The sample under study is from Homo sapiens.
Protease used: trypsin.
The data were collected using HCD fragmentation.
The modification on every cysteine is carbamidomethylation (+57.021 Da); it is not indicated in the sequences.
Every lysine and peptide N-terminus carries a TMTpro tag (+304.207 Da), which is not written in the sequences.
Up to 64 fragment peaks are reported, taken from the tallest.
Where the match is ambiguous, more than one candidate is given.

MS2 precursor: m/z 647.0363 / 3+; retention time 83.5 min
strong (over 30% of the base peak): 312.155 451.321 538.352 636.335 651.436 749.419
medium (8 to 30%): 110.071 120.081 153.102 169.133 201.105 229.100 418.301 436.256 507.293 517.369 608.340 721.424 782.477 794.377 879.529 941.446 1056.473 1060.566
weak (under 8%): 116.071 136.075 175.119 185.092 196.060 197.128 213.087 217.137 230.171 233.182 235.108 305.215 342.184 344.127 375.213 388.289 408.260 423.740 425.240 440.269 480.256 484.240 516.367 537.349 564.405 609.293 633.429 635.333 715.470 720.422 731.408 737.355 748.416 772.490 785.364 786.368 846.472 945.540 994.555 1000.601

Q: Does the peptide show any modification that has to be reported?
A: None.

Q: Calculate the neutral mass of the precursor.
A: From (m/z − 1.00728) × 3 we get 1938.087 Da.

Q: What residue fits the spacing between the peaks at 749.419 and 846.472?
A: A residue mass of 97.053, that of proline (P), matches the observed gap of 97.053.

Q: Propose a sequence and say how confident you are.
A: MAELPVDPMLSK [99%]

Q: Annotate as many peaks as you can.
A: y1 +K = 451.32 | y2 +S = 538.35 | y3 +L = 651.44 | y4 +M = 782.48 | y5 +P = 879.53 | y5(2+) = 440.27 | y6 +D = 994.56 | b1 +M = 436.26 | b2 +A = 507.29 | b3 +E = 636.34 | b4 +L = 749.42 | b5 +P = 846.47 | b6 +V = 945.54 | b7 +D = 1060.57 | y3-H2O = 633.43 | b4-H2O = 731.41 | a1 = 408.26 | a3 = 608.34 | a4 = 721.42 | int PV-CO = 169.13 | int DP-CO = 185.09 | int PV = 197.13 | int PM-CO = 201.11 | int DP = 213.09 | int PM = 229.10 | int PVD = 312.16 | int PML = 342.18 | int DPM = 344.13 | int LPVD = 425.24 | intact tag = 305.22